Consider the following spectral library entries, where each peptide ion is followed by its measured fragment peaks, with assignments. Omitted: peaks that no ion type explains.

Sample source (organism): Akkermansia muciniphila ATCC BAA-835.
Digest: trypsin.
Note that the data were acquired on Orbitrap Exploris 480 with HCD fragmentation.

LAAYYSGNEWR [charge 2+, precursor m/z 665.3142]
136.076 33 Y immonium
157.133 27 a2
175.119 10 y1
185.128 60 b2
207.113 17 internal-AY-CO
235.107 8 internal-AY
256.165 38 b3
299.139 7 internal-YY-CO
306.146 6 internal-AAY
327.133 3 internal-YY
361.199 13 y2
391.234 11 a4
398.173 3 internal-AYY
419.229 5 b4
456.204 3 y7++
469.205 2 internal-AAYY
490.242 2 y3
604.284 3 y4
661.305 25 y5
731.313 3 y6-NH3
748.337 81 y6
893.391 4 y7-H2O
894.375 3 y7-NH3
911.400 100 y7
1074.464 47 y8
1145.500 47 y9
1216.535 15 y10
How sure: near certain, 99%

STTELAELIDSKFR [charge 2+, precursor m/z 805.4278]
120.081 22 F immonium
175.119 11 y1
189.087 9 b2
231.097 12 internal-TE
272.125 17 b3-H2O
314.171 5 internal-ELA
322.189 6 y2
344.182 8 internal-TEL
401.166 23 b4-H2O
419.177 26 b4
514.251 8 b5-H2O
532.260 9 b5
537.314 26 y4
539.798 5 y9++
585.283 7 b6-H2O
596.342 9 y10++
603.298 6 b6
652.342 30 y5
660.857 6 y11++
711.386 16 y12++
732.346 7 b7
765.425 43 y6
796.421 8 prec-H2O++
878.511 47 y7
989.534 6 y8-H2O
1007.552 64 y8
1078.588 100 y9
1191.677 37 y10
1320.712 12 y11
1421.764 9 y12
How sure: near certain, 99%

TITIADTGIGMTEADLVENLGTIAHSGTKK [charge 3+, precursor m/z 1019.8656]
129.102 5 y1-H2O
143.118 5 internal-GI-CO
171.113 7 internal-GI
187.144 100 a2
215.139 54 b2
272.160 5 internal-TGI
286.176 6 internal-TIA
298.176 39 b3-H2O
316.187 44 b3
401.204 10 internal-TIAD
411.260 24 b4-H2O
429.271 8 b4
482.298 8 b5-H2O
500.309 6 b5
520.309 12 y5
657.369 12 y6
728.404 19 y7
755.393 7 b8-H2O
773.402 5 b8
841.493 7 y8
877.484 5 y17++
992.524 13 y19++
999.558 22 y10
1058.044 10 y20++
1077.557 6 y21-H2O++
1078.044 9 y21-NH3++
1086.559 58 y21++
1112.640 6 y11
1143.102 12 y22++
1163.095 6 y23-NH3++
1171.613 30 y23++
1209.683 12 y12-NH3
1213.625 6 y24-NH3++
1222.138 23 y24++
1226.685 11 y12
1270.646 7 y25-H2O++
1271.148 11 y25-NH3++
1279.656 34 y25++
1306.174 8 y26-H2O++
1315.176 47 y26++
1355.728 17 y13
1371.721 11 y27++
1422.248 17 y28++
1454.798 8 y14
1567.875 6 y15
How sure: near certain, 99%